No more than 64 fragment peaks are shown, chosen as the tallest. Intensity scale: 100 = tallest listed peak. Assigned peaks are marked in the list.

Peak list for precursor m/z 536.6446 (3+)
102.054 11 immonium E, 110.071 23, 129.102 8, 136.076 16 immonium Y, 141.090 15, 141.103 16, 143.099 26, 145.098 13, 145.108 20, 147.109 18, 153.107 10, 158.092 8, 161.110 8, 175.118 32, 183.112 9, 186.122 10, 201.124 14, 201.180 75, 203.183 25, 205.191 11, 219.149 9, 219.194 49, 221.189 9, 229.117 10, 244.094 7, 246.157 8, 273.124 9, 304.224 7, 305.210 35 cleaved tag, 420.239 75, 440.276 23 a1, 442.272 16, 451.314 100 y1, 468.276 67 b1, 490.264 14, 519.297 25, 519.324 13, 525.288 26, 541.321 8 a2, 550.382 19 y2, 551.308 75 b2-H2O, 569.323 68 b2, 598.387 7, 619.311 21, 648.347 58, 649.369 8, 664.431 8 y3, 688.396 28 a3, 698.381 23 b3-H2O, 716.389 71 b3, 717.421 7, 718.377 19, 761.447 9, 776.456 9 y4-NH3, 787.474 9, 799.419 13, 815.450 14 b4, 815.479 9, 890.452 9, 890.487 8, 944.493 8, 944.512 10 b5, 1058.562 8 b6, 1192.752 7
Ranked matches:
- [iTRAQ8plex]-YTFVENVK[iTRAQ8plex] | 0.99
PTMs: an iTRAQ 8-plex tag on the N-terminus and an iTRAQ 8-plex tag on K8
Calculated monoisotopic mass: 1606.9180 Da
Explained intensity: 42%
Cleavages seen: 7 of 7
Protein: T-complex protein 1 subunit zeta (Ahy_A04g017088, A0A445D9Y2)
Residues: 363-370
Taxon: Arachis hypogaea

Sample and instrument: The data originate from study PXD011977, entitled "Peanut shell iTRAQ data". The biological source of the sample is Arachis hypogaea. Sample conditions: run type: fraction series; material: shell; extract: high-pH reversed-phase peptide fraction; itraq channels: mixed treatment conditions. Cleavage enzyme: trypsin. The instrument was TripleTOF 5600.